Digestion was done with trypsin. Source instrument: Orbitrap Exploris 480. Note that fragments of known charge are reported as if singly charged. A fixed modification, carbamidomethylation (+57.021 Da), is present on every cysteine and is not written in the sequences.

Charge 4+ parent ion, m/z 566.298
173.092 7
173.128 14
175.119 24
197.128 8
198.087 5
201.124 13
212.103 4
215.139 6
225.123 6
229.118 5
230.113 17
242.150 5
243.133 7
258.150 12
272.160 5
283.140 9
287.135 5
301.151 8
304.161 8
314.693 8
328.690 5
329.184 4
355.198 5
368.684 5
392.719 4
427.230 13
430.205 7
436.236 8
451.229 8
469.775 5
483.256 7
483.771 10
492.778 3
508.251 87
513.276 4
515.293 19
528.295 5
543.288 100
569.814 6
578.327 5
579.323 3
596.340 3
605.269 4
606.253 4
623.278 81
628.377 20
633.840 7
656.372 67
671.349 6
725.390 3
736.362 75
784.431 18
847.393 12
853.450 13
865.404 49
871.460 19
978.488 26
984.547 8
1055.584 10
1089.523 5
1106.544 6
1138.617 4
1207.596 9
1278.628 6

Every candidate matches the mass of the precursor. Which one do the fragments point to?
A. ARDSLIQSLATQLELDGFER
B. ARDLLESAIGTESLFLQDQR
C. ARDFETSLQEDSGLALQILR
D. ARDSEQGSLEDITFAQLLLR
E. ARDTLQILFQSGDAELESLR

(A)

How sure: confident
Assigned peaks: 173.092 is AT internal, 173.128 is SL-CO internal, 175.119 is y1, 201.124 is SL internal, 212.103 is TQ-H2O internal, 215.139 is LE-CO internal, 225.123 is LE-H2O internal, 229.118 is LD internal, 230.113 is TQ internal, 242.150 is IQ internal, 243.133 is LE internal, 272.160 is SLA internal, 283.140 is ATQ-H2O internal, 287.135 is y2-NH3, 301.151 is ATQ internal, 304.161 is y2, 328.690 is b6++, 329.184 is IQS internal, 368.684 is y6++, 392.719 is b7++, 427.230 is b8-H2O++, 430.205 is b4, 436.236 is b8++, 451.229 is y3, 483.771 is b9-H2O++, 492.778 is b9++, 508.251 is y4, 515.293 is a5, 528.295 is b10++, 543.288 is b5, 569.814 is b11-H2O++, 605.269 is y5-H2O, 606.253 is y5-NH3, 623.278 is y5, 628.377 is a6, 633.840 is b12-H2O++, 656.372 is b6, 736.362 is y6, 784.431 is b7, 847.393 is y7-H2O, 853.450 is b8-H2O, 865.404 is y7, 871.460 is b8, 978.488 is y8, 984.547 is b9, 1055.584 is b10, 1089.523 is y9-NH3, 1106.544 is y9, 1138.617 is b11-H2O, 1207.596 is y10, 1278.628 is y11